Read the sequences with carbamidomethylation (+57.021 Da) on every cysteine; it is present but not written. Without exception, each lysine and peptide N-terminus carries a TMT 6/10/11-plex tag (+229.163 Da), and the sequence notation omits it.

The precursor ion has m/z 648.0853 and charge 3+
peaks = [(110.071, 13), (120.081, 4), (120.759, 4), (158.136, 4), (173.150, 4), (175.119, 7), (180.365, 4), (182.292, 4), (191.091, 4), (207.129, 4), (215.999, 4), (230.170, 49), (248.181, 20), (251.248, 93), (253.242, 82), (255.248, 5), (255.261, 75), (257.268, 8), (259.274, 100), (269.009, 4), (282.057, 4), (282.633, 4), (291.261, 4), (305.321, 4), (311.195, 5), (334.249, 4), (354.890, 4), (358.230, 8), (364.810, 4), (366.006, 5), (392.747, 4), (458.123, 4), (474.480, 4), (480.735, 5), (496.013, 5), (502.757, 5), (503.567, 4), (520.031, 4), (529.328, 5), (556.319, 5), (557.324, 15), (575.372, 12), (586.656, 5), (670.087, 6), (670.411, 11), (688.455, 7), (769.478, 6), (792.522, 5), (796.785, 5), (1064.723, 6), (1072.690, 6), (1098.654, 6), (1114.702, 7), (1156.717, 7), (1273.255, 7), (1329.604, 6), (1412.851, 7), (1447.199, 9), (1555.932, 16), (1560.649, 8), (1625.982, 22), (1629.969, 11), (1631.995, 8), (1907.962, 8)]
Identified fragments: 230.170 tag ion; 557.324 b3; 575.372 y3; 670.411 b4; 358.230 b1; 688.455 y4; 769.478 b5; 529.328 a3
Interpretation: QAQLVQKLQAK
Est. probability: 90%
Modifications: only the fixed ones | Chemical formula: C79[13C]12H159N20[15N]3O22 | Calculated monoisotopic mass: 1941.2344 Da | Mass error: -0.2 ppm | Intensity explained: 14% | Bond coverage: 6 of 10 | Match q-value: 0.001 | Protein match: Rootletin (MGAL_10B030738, A0A8B6DTX0) | Position in protein: 193-203 | Precursor neutral mass: 1941.234 Da | Stretches of unproven order: A2-Q3, Q6-K7, Q9-K11

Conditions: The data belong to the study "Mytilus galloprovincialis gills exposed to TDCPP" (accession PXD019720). The sample material stems from Mytilus galloprovincialis. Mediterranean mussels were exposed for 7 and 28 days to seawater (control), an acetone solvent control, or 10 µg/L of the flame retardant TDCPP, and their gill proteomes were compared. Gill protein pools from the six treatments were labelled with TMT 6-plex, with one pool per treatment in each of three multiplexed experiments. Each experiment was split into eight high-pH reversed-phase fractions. Conditions of this sample: run type: fraction series; material: gills; mixed conditions: control, solvent control (acetone) and TDCPP 10 µg/L at 7 and 28 days; extract: high pH reversed-phase peptide fraction; fraction: fraction 8. Protein digestion was performed with trypsin. Note that the instrument was LTQ Orbitrap Elite.